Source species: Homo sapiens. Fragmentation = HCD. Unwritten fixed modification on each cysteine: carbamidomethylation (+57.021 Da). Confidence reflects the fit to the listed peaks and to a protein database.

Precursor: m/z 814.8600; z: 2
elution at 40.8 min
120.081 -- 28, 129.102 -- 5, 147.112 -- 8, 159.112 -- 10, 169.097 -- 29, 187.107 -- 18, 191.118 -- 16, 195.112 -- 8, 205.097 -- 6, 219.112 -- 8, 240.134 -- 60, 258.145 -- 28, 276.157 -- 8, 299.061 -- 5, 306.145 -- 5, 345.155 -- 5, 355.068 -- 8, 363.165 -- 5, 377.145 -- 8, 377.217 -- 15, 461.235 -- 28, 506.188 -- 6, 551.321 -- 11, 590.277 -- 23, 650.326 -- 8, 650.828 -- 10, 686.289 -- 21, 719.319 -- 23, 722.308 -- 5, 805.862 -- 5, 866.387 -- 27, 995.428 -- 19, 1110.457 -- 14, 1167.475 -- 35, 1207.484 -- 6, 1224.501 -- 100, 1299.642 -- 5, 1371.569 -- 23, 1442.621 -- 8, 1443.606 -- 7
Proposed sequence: VSAFGGDQ(+0.98)FEEGQEK, 99%
Modified residues: deamidation on Q8
Elemental formula: C70H101N17O28
Calculated monoisotopic mass: 1627.7002 Da
Mass error: +3.2 ppm
Bonds covered: 12 of 14
Protein's organism: Homo sapiens
Identified fragments:
| m/z | ion |
|---|---|
| 147.112 | y1 |
| 276.157 | y2 |
| 461.235 | y4 |
| 590.277 | y5 |
| 719.319 | y6 |
| 866.387 | y7 |
| 995.428 | y8 |
| 1110.457 | y9 |
| 1167.475 | y10 |
| 1224.501 | y11 |
| 1371.569 | y12 |
| 686.289 | y12 2+ |
| 187.107 | b2 |
| 258.145 | b3 |
| 129.102 | y1-H2O |
| 169.097 | b2-H2O |
| 240.134 | b3-H2O |
| 1207.484 | b12-H2O |
| 159.112 | a2 |
| 191.118 | int. AF-CO |
| 205.097 | int. FG |
| 219.112 | int. AF |
| 306.145 | int. SAF |
| 363.165 | int. SAFG |
| 377.145 | int. FGGD |
| 120.081 | imm. F |